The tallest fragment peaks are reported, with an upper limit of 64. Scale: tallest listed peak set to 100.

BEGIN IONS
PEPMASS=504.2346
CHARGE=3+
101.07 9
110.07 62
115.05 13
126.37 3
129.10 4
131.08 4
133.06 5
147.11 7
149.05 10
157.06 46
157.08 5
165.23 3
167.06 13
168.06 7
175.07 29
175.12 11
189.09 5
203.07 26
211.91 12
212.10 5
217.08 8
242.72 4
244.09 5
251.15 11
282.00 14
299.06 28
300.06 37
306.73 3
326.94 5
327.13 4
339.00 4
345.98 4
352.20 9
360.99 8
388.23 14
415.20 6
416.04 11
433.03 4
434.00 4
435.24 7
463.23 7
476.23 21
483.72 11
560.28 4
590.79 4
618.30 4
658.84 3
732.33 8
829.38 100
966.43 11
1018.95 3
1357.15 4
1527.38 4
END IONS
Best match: SDQTIHPNDDVNR, probability 0.99
Mods: none; Calculated mass: 1509.6808 Da; Taxon: Bacillus subtilis; Precursor neutral mass: 1509.682 Da; Cleavage: one end was not made by the enzyme
Fragment ions: 101.07 = immonium Q, 110.07 = immonium H, 175.07 = a2, 175.12 = y1, 203.07 = b2, 212.10 = PN internal, 244.09 = DQ internal, 251.15 = IH internal, 327.13 = PND internal, 352.20 = TIH internal, 388.23 = y3, 415.20 = y7^2, 483.72 = y8^2, 590.79 = y10^2, 732.33 = y6, 829.38 = y7, 966.43 = y8

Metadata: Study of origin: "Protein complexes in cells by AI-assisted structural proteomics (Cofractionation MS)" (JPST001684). The origin of the sample is Bacillus subtilis subsp. subtilis str. 168. Recorded for this sample: strain: 168. Digested with trypsin. Instrument | Q Exactive.